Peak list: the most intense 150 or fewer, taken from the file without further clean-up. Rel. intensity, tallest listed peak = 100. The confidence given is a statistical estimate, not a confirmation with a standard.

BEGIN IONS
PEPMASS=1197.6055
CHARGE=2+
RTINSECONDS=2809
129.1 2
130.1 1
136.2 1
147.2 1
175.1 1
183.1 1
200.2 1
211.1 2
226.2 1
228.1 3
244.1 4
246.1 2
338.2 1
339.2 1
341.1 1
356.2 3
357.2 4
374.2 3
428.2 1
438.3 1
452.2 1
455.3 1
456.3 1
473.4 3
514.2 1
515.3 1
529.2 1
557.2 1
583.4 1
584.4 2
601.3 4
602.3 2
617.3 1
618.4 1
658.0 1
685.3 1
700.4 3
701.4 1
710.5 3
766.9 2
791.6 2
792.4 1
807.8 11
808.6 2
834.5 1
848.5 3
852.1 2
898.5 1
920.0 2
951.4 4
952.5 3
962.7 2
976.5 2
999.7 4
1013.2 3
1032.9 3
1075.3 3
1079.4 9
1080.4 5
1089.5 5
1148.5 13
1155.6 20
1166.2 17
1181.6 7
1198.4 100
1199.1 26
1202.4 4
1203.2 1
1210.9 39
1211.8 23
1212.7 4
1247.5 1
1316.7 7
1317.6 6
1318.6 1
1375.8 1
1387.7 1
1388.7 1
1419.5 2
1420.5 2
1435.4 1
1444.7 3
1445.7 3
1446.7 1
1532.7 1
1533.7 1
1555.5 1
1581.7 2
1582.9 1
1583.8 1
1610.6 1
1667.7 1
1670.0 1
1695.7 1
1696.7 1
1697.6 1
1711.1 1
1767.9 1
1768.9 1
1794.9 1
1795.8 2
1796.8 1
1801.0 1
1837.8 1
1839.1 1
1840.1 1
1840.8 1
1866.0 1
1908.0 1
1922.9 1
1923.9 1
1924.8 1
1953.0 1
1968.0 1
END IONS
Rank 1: LAGEGEAGQHGAPAGDLYVQVQVK, 99%
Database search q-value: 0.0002
Precursor neutral mass: 2393.196 Da
Order not shown by the fragments: L1-E6, A7-Q9, P13-A14, G15-D16, L17-Y18
Peaks accounted for:
- y10, 1148.5
- y12, 1316.7
- y12 iso1, 1317.6
- y3-NH3, 357.2
- y5, 601.3
- y11-NH3, 1202.4
- y3, 374.2
- b22(2+), 1075.3
- y2-H2O, 228.1
- y14, 1444.7
- y4, 473.4
- y3-H2O, 356.2
- y14 iso1, 1445.7
- y6, 700.4
- y2, 246.1
- y8, 976.5
- y1-H2O, 129.1
- y15(2+), 791.6
- y5 iso1, 602.3
- y5-NH3, 584.4
- y15, 1581.7
- y15 iso1, 1582.9
- y1, 147.2
- y11-NH3 iso1, 1203.2
- y6 iso1, 701.4
- imm Y, 136.2
- y13, 1387.7
- y5-H2O, 583.4
- y13 iso1, 1388.7
- b6, 557.2
- a6, 529.2
- y4-H2O, 455.3

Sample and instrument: The proteins were cleaved with trypsin. Recorded with HCD fragmentation (instrument: Orbitrap Fusion). Fragment m/z values are accurate only to about 0.5.